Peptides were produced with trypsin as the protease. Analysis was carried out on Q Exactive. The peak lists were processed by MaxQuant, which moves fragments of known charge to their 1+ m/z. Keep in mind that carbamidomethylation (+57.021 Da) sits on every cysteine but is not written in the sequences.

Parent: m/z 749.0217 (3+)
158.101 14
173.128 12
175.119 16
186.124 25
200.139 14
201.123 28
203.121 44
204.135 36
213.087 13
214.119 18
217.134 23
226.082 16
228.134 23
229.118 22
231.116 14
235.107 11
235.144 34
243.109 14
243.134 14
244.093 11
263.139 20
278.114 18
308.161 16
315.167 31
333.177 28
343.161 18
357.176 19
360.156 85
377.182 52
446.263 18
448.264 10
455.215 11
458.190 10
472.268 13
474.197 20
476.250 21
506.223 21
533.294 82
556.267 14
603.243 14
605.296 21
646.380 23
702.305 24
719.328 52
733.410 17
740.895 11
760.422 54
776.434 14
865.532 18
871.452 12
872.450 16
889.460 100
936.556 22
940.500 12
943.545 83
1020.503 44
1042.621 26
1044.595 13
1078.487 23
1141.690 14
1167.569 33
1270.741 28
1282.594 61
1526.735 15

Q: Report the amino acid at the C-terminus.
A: K (lysine).

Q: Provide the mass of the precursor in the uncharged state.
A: Multiplying (m/z − 1.00728) by 3 gives a neutral mass of 2244.043 Da.

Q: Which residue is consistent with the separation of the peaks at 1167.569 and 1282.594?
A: Measured gap 115.025 versus residue mass 115.027: a match to aspartate (D).

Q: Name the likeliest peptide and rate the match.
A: VYNVENPFDFMENISLEGK
Conf.: 99%
Lower-ranked matches: nothing close

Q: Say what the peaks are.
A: 173.128: int. IS-CO; 186.124: y2-H2O; 200.139: int. NI-CO; 201.123: int. IS; 204.135: y2; 214.119: int. NV; 226.082: int. EN-H2O; 228.134: int. NI; 229.118: int. VE; 235.144: a2; 243.134: int. LE; 244.093: int. EN; 263.139: b2; 278.114: int. YN; 315.167: y3-H2O; 333.177: y3; 343.161: int. NVE; 357.176: int. ENI; 360.156: b3-NH3; 377.182: b3; 446.263: y4; 474.197: int. NPFD; 476.250: b4; 506.223: int. YNVE; 533.294: y5; 605.296: b5; 646.380: y6; 702.305: b6-NH3; 719.328: b6; 760.422: y7; 871.452: y8-H2O; 872.450: y8-NH3; 889.460: y8; 1020.503: y9; 1078.487: b9; 1167.569: y10; 1282.594: y11; 1526.735: y13